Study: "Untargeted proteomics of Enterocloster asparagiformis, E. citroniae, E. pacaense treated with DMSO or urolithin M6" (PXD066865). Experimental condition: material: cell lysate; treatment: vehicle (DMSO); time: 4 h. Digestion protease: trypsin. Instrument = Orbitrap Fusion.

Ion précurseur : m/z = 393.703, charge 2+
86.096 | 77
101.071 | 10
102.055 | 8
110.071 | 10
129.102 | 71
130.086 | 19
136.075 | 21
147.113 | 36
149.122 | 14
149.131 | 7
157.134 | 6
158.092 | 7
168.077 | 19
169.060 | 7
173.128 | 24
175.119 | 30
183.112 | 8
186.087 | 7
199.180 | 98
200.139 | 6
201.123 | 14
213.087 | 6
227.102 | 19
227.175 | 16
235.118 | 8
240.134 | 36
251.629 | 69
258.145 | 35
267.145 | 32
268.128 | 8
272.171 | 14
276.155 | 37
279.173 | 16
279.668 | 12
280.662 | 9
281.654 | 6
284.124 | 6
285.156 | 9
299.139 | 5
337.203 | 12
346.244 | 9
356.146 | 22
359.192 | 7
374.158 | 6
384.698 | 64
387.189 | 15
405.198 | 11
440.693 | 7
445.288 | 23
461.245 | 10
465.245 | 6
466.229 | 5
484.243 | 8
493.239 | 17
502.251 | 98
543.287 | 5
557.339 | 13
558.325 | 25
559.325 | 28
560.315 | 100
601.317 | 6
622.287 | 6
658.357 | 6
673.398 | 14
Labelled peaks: 147.113 [y1] | 276.155 [y2] | 405.198 [y3] | 502.251 [y4] | 251.629 [y4++] | 601.317 [y5] | 186.087 [b2] | 285.156 [b3] | 129.102 [y1-H2O] | 130.086 [y1-NH3] | 258.145 [y2-H2O] | 387.189 [y3-H2O] | 484.243 [y4-H2O] | 168.077 [b2-H2O] | 169.060 [b2-NH3] | 267.145 [b3-H2O] | 268.128 [b3-NH3] | 493.239 [b5-H2O] | 622.287 [b6-H2O] | 101.071 [a1] | 158.092 [a2] | 384.698 [p-H2O++] | 356.146 [internal PEE] | 102.055 [immonium E]
Plausible peptides:
- QGVPEEK, 99%
Mods: none
Molecular formula: C33H55N9O13
Calculated monoisotopic mass: 785.3919 Da
Share of listed intensity explained: 45%
Cleavages seen: 5 of 6
Observed mass: 785.391 Da